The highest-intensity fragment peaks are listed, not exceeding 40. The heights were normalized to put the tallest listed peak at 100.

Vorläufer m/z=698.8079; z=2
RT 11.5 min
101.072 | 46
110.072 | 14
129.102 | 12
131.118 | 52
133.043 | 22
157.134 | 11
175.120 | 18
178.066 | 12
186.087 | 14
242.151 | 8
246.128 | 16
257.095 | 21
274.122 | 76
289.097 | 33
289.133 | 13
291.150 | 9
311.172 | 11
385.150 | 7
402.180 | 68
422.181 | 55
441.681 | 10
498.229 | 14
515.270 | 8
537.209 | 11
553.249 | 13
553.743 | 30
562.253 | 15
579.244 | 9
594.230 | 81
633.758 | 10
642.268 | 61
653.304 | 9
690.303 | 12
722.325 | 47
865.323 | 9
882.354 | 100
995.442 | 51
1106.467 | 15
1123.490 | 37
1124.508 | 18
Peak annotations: 175.120 = y1; 422.181 = y3; 537.209 = y4; 594.230 = y5; 722.325 = y6; 882.354 = y7; 441.681 = y7 2+; 995.442 = y8; 1123.490 = y9; 562.253 = y9 2+; 642.268 = y10 2+; 274.122 = b2; 402.180 = b3; 865.323 = y7-NH3; 1106.467 = y9-NH3; 553.249 = y9-H2O 2+; 553.743 = y9-NH3 2+; 633.758 = y10-NH3 2+; 385.150 = b3-NH3; 246.128 = a2; 690.303 = prec-NH3 2+; 242.151 = internal-QL; 289.097 = internal-C(cam)Q; 289.133 = internal-C(cam)K; 101.072 = immonium Q; 133.043 = immonium C(cam)
Best candidate: LC(cam)QLC(cam)KGDC(cam)SR (firm, 99%)
Monoisotopic mass: 1395.6057 Da
Precursor error: -3.2 ppm
Explained intensity: 80%
Bond coverage: 9 of 10
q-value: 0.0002
Precursor neutral mass: 1395.601 Da

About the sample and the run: The sample was prepared from Salmo salar. Experimental condition: material: blood serum. Proteins were subjected to digestion with trypsin. Instrument: Q Exactive (fragmentation by HCD).